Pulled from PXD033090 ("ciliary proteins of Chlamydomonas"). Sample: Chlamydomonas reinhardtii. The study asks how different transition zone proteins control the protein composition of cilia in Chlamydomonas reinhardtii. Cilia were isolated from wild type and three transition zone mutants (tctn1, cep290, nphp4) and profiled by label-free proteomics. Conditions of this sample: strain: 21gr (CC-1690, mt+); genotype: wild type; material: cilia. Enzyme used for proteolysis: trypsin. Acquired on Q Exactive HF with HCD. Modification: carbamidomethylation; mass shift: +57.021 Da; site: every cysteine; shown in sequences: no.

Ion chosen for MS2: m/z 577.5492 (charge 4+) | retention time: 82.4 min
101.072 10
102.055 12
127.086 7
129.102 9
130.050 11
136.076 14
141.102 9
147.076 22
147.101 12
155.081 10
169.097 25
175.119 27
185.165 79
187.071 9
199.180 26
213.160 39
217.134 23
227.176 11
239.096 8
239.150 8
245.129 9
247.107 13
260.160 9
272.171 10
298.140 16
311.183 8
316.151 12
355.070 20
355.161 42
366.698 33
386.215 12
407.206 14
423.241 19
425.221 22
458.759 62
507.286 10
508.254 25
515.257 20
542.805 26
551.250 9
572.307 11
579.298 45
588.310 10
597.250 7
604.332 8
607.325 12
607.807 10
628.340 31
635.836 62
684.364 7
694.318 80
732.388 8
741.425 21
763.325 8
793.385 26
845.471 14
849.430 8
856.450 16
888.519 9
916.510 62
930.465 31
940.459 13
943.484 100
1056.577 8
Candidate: VRPNHQLAPAEGPFVDATTMR - very high, 99%
Chemical formula: C100H159N31O30S
Calculated monoisotopic mass: 2306.1590 Da
Error: +3.8 ppm
Cleavages seen: 15 of 20
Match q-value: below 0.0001
Protein: Uncharacterized protein (CHLRE_06g278194v5, A8J907)
Location: 121-141
Species: Chlamydomonas reinhardtii
Measured neutral mass: 2306.168 Da
Ion assignments:
| m/z | ion |
|---|---|
| 694.318 | y6+ |
| 458.759 | b8++ |
| 916.510 | b8+ |
| 635.836 | b12++ |
| 579.298 | y5+ |
| 355.161 | internal PAEG |
| 366.698 | b6++ |
| 175.119 | y1+ |
| 542.805 | b10++ |
| 793.385 | y7+ |
| 169.097 | internal AP |
| 508.254 | y4+ |
| 217.134 | internal PF-CO |
| 423.241 | b7++ |
| 298.140 | internal PAE |
| 845.471 | b7+ |
| 407.206 | y3+ |
| 940.459 | y8+ |
| 607.325 | b11++ |
| 102.055 | E immonium |
| 155.081 | internal GP |
| 507.286 | b9++ |
| 101.072 | Q immonium |
| 888.519 | a8+ |
| 187.071 | internal EG |
| 245.129 | internal PF |
| 141.102 | internal AP-CO |
| 604.332 | b5+ |
| 239.150 | b2-NH3+ |
| 732.388 | b6+ |
| 127.086 | internal GP-CO |
| 684.364 | b13++ |